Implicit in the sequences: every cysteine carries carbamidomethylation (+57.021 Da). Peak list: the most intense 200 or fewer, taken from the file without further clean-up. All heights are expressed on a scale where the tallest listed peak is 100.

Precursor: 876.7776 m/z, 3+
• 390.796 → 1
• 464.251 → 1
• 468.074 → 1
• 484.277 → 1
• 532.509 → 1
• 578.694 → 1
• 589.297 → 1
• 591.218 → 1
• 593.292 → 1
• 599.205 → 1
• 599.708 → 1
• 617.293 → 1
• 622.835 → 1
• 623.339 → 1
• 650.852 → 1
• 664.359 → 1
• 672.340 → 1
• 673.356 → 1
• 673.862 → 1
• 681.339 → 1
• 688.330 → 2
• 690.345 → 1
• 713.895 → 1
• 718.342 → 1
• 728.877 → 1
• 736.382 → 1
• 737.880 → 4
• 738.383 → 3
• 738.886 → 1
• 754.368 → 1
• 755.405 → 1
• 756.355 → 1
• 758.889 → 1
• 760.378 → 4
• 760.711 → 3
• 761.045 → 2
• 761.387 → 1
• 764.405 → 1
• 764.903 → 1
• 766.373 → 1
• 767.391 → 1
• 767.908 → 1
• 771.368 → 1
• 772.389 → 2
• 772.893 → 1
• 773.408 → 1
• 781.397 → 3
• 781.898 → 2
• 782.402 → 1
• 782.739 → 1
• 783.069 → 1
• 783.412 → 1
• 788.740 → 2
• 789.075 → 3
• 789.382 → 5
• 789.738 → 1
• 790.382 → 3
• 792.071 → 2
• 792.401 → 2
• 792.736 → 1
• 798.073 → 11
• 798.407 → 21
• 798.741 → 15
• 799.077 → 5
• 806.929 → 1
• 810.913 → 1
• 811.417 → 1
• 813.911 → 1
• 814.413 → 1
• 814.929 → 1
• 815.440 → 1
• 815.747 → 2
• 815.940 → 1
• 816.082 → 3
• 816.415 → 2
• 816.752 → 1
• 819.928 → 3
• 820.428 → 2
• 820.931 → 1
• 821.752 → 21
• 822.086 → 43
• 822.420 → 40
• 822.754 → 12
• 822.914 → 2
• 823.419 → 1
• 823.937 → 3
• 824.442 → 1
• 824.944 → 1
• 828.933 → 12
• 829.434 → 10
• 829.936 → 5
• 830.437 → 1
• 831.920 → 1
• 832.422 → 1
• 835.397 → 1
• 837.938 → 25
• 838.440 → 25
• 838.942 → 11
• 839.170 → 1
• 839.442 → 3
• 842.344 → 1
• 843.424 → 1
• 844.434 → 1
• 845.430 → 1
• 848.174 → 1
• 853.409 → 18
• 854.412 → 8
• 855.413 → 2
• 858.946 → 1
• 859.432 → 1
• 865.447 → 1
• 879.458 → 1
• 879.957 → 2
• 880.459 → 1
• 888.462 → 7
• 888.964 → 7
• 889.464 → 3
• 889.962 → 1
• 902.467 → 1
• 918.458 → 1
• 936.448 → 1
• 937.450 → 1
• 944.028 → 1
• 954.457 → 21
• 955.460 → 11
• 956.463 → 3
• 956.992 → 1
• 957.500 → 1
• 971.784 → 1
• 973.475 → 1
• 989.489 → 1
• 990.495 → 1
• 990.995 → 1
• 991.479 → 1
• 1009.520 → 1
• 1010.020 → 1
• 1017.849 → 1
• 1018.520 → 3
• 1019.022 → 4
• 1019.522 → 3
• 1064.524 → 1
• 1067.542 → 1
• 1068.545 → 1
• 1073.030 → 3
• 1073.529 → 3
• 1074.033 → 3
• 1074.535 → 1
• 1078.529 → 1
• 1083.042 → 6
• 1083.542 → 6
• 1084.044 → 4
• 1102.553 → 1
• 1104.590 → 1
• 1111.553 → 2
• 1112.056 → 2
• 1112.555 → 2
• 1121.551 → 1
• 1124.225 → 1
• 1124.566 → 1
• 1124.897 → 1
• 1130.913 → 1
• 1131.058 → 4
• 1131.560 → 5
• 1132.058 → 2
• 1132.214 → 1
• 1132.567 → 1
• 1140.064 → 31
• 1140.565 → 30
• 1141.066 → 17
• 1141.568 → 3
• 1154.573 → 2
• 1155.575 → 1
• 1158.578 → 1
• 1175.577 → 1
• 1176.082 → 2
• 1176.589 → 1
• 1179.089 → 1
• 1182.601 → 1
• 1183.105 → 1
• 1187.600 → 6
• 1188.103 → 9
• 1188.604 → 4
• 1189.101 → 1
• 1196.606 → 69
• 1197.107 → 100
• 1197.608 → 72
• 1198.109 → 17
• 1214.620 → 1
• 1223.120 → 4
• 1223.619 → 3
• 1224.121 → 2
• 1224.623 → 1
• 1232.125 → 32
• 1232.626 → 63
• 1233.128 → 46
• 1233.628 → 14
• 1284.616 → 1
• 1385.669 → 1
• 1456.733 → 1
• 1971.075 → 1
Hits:
1) LEAGLPLHGQDLTESITPYEGGIAF: near certain, 99%
Chemical formula: C119H182N28O39
Theoretical neutral mass: 2627.3119 Da
Precursor error: -0.4 ppm
Matched intensity: 75%
Bonds covered: 14 of 24
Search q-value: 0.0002
Species: Staphylococcus aureus
Termini: one end was not made by the enzyme
Residues the ladder does not order: L1-L5, P6-L12
Explained peaks:
* 1197.107 = b23++ isotope
* 1197.608 = b23++ 2nd isotope
* 1196.606 = b23++
* 1232.626 = b24++ isotope
* 1233.128 = b24++ 2nd isotope
* 1232.125 = b24++
* 1140.064 = b22++
* 1140.565 = b22++ isotope
* 838.440 = b16++ isotope
* 837.938 = b16++
* 954.457 = y9
* 853.409 = y8
* 1198.109 = b23++ 3rd isotope
* 1141.066 = b22++ 2nd isotope
* 1233.628 = b24++ 3rd isotope
* 828.933 = b16-H2O++
* 955.460 = y9 isotope
* 838.942 = b16++ 2nd isotope
* 829.434 = b16-H2O++ isotope
* 1188.103 = b23-H2O++ isotope
* 854.412 = y8 isotope
* 888.964 = b17++ isotope
* 888.462 = b17++
* 1083.042 = b20++
* 1187.600 = b23-H2O++
* 1083.542 = b20++ isotope
* 829.936 = b16-H2O++ 2nd isotope
* 1131.560 = b22-H2O++ isotope
* 1188.604 = b23-H2O++ 2nd isotope
* 737.880 = b14++
* 1223.120 = b24-H2O++
* 1019.022 = b19++ isotope
* 1084.044 = b20++ 2nd isotope
* 1131.058 = b22-H2O++
* 781.397 = b15++
* 1141.568 = b22++ 3rd isotope
* 1223.619 = b24-H2O++ isotope
* 889.464 = b17++ 2nd isotope
* 1019.522 = b19++ 2nd isotope
* 1074.033 = y20++ 2nd isotope
* 1018.520 = b19++
* 1073.529 = y20++ isotope
* 1073.030 = y20++
* 738.383 = b14++ isotope
* 956.463 = y9 2nd isotope
* 839.442 = b16++ 3rd isotope
* 1224.121 = b24-H2O++ 2nd isotope
* 1154.573 = y11
* 1112.056 = b21++ isotope
* 1111.553 = b21++
* 781.898 = b15++ isotope
* 772.389 = b15-H2O++
* 855.413 = y8 2nd isotope
* 1112.555 = b21++ 2nd isotope
* 1132.058 = b22-H2O++ 2nd isotope
* 879.957 = b17-NH3++
* 673.356 = b13++
* 1155.575 = y11 isotope
* 673.862 = b13++ isotope
* 593.292 = y6
* 936.448 = y9-H2O
* 1189.101 = b23-H2O++ 3rd isotope
* 1074.535 = y20++ 3rd isotope
* 738.886 = b14++ 2nd isotope
* 622.835 = b12++
* 772.893 = b15-H2O++ isotope
* 1132.567 = b22-H2O++ 3rd isotope
* 1067.542 = y10
* 879.458 = b17-H2O++
* 880.459 = b17-NH3++ isotope
* 937.450 = y9-H2O isotope
* 464.251 = y5
* 484.277 = b5
* 728.877 = b14-H2O++
* 889.962 = b17++ 3rd isotope
* 830.437 = b16-H2O++ 3rd isotope
* 617.293 = int. PYEGGI
* 1068.545 = y10 isotope
* 1009.520 = b19-H2O++
* 782.402 = b15++ 2nd isotope
* 1010.020 = b19-H2O++ isotope
* 835.397 = y8-H2O
* 1224.623 = b24-H2O++ 3rd isotope
* 623.339 = b12++ isotope
* 1102.553 = b21-H2O++
* 1064.524 = y20-NH3++
* 664.359 = b13-H2O++
* 1456.733 = b14-H2O
* 756.355 = y7

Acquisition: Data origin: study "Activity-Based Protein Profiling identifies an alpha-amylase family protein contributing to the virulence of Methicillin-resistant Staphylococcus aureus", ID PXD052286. The sample derives from Staphylococcus aureus. Recorded for this sample: strain: USA300 JE2; material: cells; medium: tryptic soy agar with 100 mM MgCl2; time: 24 h growth; extract: streptavidin enrichment of probe-labelled proteins. Digestion enzyme: trypsin. Tandem mass spectra were obtained on LTQ Orbitrap by means of CID fragmentation.